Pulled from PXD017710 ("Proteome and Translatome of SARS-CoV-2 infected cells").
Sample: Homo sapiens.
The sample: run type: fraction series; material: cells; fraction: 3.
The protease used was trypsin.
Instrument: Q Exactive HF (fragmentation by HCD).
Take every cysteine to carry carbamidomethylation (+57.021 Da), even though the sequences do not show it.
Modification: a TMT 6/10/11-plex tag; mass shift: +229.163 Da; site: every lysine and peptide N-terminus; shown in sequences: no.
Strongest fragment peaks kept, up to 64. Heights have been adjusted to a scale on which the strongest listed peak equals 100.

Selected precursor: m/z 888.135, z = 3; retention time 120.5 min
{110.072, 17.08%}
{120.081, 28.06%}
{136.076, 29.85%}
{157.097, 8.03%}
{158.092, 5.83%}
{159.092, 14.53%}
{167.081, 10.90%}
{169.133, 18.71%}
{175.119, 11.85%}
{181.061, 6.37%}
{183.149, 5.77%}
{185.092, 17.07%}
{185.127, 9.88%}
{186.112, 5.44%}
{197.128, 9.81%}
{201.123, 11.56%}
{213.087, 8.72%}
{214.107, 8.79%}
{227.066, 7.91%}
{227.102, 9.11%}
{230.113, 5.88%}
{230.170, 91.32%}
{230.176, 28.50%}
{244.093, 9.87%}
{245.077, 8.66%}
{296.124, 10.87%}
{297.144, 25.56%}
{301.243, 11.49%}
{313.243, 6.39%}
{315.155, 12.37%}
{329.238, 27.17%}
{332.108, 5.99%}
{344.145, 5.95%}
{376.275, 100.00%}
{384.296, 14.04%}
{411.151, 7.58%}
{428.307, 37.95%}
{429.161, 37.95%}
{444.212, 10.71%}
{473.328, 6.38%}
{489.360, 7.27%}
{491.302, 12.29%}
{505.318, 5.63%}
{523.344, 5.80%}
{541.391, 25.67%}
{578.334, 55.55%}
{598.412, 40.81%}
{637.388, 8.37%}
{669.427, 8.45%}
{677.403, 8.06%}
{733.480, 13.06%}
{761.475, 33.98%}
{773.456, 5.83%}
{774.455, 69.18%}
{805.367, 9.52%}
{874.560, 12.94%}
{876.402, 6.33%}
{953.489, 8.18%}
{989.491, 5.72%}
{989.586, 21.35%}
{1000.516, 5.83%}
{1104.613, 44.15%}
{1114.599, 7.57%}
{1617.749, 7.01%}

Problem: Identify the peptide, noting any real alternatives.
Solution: VVLGYLDDPSEDIQDPVSDK
Estimated confidence: almost certain, 99%
Next best: nothing close

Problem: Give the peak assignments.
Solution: 376.275: y1, 491.302: y2, 578.334: y3, 677.403: y4, 774.455: y5, 329.238: b1, 428.307: b2, 541.391: b3, 598.412: b4, 761.475: b5, 874.560: b6, 989.586: b7, 1104.613: b8, 1000.516: y7-NH3, 301.243: a1, 733.480: a5, 157.097: PS-CO internal, 167.081: PS-H2O internal, 169.133: PV-CO internal, 185.092: PS internal, 197.128: PV internal, 213.087: DP internal, 227.066: ED-H2O internal, 244.093: QD internal, 245.077: ED internal, 332.108: SED internal, 344.145: LDD internal, 429.161: DPSE internal, 136.076: immonium Y, 230.170: tag ion

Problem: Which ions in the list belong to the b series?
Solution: b1, b2, b3, b4, b5, b6, b7 and b8.

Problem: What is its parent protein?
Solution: Phospholipase D1 (PLD1, Q13393), residues 962 to 981.

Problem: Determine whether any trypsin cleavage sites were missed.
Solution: None.

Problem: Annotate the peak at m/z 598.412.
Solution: The annotation at m/z 598.412 is b4, which stands for the first 4 residues (VVLG), charge 1+.